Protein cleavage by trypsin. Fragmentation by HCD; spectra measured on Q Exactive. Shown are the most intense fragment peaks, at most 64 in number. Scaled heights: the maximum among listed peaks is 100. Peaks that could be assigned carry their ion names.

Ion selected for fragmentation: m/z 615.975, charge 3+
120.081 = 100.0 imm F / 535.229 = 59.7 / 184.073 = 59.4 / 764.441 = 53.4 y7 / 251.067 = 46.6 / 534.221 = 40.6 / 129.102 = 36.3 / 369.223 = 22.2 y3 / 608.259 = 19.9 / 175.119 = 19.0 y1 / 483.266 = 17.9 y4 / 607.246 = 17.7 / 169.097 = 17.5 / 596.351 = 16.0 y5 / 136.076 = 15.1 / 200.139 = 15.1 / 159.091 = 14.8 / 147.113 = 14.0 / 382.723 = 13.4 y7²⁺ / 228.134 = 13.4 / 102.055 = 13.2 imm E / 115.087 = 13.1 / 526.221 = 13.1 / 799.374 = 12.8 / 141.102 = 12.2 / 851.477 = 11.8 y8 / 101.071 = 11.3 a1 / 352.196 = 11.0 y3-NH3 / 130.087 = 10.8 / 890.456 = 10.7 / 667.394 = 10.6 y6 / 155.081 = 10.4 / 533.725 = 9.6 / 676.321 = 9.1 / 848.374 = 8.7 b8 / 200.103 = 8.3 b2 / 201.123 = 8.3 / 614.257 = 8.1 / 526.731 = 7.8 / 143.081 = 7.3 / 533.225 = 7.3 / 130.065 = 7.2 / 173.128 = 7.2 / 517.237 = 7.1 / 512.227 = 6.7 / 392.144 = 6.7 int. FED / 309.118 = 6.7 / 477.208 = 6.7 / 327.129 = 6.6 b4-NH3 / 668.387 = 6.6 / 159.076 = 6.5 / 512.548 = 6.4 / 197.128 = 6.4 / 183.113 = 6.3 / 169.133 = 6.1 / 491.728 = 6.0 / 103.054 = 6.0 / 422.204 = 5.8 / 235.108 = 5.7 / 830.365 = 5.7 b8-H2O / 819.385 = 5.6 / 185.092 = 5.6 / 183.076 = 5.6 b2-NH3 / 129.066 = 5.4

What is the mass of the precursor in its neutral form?
Multiplying (m/z − 1.00728) by 3 gives a neutral mass of 1844.903 Da.

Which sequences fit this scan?
QAGSLFEDFSPAINPPR (99%)

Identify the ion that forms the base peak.
The m/z 120.081 peak is imm F, meaning the immonium ion of phenylalanine.

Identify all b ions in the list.
b2 and b8.

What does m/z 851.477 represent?
m/z 851.477 corresponds to y8, i.e. the last 8 residues (SPAINPPR), charge 1+.

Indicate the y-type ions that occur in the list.
y1, y3, y4, y5, y6, y7 and y8.